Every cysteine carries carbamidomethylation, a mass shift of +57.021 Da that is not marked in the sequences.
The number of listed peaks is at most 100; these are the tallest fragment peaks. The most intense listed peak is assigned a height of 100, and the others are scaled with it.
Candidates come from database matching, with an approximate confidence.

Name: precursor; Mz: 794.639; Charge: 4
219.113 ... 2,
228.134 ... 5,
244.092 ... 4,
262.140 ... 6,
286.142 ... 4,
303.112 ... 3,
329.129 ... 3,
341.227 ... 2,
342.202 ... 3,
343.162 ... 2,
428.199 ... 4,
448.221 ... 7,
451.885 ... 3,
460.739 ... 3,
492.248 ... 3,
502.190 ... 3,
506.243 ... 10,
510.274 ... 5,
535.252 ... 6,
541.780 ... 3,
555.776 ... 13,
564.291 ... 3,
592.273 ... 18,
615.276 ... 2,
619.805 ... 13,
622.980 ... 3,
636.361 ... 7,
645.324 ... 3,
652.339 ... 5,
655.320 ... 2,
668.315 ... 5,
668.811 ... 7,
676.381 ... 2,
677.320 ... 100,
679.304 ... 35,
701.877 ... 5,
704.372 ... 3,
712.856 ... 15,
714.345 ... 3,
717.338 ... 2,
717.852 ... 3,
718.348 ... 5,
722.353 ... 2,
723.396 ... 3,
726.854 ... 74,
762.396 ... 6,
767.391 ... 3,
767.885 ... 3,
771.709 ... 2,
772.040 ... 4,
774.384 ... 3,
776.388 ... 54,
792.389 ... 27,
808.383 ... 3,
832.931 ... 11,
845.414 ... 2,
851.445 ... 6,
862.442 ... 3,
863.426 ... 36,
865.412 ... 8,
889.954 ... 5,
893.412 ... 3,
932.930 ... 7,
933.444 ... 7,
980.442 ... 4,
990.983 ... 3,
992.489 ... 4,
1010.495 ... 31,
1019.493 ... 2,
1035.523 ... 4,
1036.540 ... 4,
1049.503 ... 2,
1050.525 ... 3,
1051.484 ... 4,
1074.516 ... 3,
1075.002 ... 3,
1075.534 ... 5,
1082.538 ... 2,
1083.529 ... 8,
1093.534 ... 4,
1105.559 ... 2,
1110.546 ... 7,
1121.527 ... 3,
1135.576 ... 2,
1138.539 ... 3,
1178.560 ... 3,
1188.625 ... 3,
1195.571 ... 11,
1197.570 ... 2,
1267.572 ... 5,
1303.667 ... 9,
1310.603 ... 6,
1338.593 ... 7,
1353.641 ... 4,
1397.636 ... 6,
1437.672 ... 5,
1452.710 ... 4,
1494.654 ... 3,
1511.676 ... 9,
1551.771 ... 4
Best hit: RALTGHSQCVQDVVINSDGQFALSGSWDK
Confidence: very high, 99%
Close rivals: none found
Modifications: only the fixed ones
Theoretical neutral mass: 3174.5153 Da
Explained intensity: 75%
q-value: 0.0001
From protein: Guanine nucleotide-binding protein (TGGT1_216880, A0A125YYR8)
Location: 62-90
Neutral mass: 3174.527 Da
Annotated peaks:
internal FA	219.113
internal VQ	228.134
internal QD	244.092
y2	262.140
b3	341.227
internal VQD	343.162
y3	448.221
b12 3+	451.885
b9 2+	506.243
y4	535.252
b10 2+	555.776
y5	592.273
b11 2+	619.805
b6	636.361
b12-H2O 2+	668.315
b12-NH3 2+	668.811
b12 2+	677.320
y6	679.304
b13-H2O 2+	717.852
b13-NH3 2+	718.348
b7	723.396
b13 2+	726.854
b14-H2O 2+	767.391
b21 3+	771.709
b21 3+ 13C	772.040
y7-H2O	774.384
b14 2+	776.388
y7	792.389
b15 2+	832.931
y8-H2O	845.414
b8	851.445
y8	863.426
b16 2+	889.954
b18 2+	990.983
y9-H2O	992.489
y9	1010.495
b19 2+	1019.493
b20-H2O 2+	1074.516
b20-NH3 2+	1075.002
b20 2+	1083.529
b10	1110.546
y10-NH3	1121.527
y11-NH3	1178.560
y11	1195.571
y12	1310.603
b12	1353.641
y13	1397.636
b13	1452.710
y14-NH3	1494.654
y14	1511.676
b14	1551.771

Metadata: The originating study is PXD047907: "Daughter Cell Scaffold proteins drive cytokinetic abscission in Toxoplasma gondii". In terms of species, the sample is from Toxoplasma gondii GT1. The sample: material: tachyzoites. Digested with trypsin. Data acquired on Q Exactive.